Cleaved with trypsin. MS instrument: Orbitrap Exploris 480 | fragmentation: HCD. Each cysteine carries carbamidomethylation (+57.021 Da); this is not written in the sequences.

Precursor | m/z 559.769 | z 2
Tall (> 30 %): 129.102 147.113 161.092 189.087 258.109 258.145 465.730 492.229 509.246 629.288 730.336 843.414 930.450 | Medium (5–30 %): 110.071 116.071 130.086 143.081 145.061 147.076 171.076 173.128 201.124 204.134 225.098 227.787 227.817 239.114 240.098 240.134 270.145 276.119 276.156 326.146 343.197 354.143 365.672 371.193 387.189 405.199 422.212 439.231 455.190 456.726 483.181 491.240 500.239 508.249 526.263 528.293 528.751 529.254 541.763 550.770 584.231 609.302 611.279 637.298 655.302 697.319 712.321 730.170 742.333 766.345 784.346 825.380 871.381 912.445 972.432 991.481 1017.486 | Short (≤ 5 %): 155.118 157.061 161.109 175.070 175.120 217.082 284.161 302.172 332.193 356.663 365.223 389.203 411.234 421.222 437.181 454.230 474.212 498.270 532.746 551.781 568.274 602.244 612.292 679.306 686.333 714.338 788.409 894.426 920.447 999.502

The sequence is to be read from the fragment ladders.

The precursor has m/z 559.769 and charge 2+, which gives a neutral mass of 1117.523 Da.

The y series goes from the C-terminus, and its starting value is water plus a proton (19.018):
y1 147.113: +128.095 = K
y2 276.156: +129.043 = E
y3 405.199: +129.043 = E
y4 492.229: +87.030 = S
y5 629.288: +137.059 = H
y6 730.336: +101.048 = T
y7 843.414: +113.078 = L/I
y8 930.450: +87.036 = S
y9 1017.486: +87.036 = S
Gap between the last y ion and the whole peptide (MH+): 101.04 = T

The b-ion series, read from the N-terminus, with a start of 1.007 (one proton):
b2 189.087: +188.080 = a mass that would fit G + M, or S + T
b3 276.119: +87.032 = S
b4 389.203: +113.084 = L/I
b(n) 714.338: +325.135 = an unassigned stretch
b(n) 972.432: +258.094 = perhaps E + E
Remainder from the last b ion to MH+ minus water: 128.09 = K

For the matched peptide, TSSLTHSEEK, the calculated mass is 1117.525 Da. The masses do not tell L from I, so that choice is not read from the ladders.

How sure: 99%
Peak assignments: 147.113 = y1 +K; 276.156 = y2 +E; 405.199 = y3 +E; 492.229 = y4 +S; 629.288 = y5 +H; 730.336 = y6 +T; 365.672 = y6^2; 843.414 = y7 +L; 422.212 = y7^2; 930.450 = y8 +S; 465.730 = y8^2; 1017.486 = y9 +S; 509.246 = y9^2; 189.087 = b2 +TS; 276.119 = b3 +S; 389.203 = b4 +L; 714.338 = b7 +THS; 972.432 = b9 +EE; 129.102 = y1-H2O; 130.086 = y1-NH3; 258.145 = y2-H2O; 387.189 = y3-H2O; 611.279 = y5-H2O; 712.321 = y6-H2O; 356.663 = y6-H2O^2; 912.445 = y8-H2O; 456.726 = y8-H2O^2; 500.239 = y9-H2O^2; 171.076 = b2-H2O; 258.109 = b3-H2O; 371.193 = b4-H2O; 609.302 = b6-H2O; 825.380 = b8-H2O; 161.092 = a2; 550.770 = parent-H2O^2; 147.076 = int SS-CO; 157.061 = int SS-H2O; 173.128 = int SL-CO; 175.070 = int SS; 201.124 = int SL; 217.082 = int SE; 225.098 = int HS; 239.114 = int TH; 284.161 = int SLT-H2O; 302.172 = int SLT; 326.146 = int THS; 354.143 = int HSE; 439.231 = int SLTH; 455.190 = int THSE; 483.181 = int HSEE; 110.071 = H immonium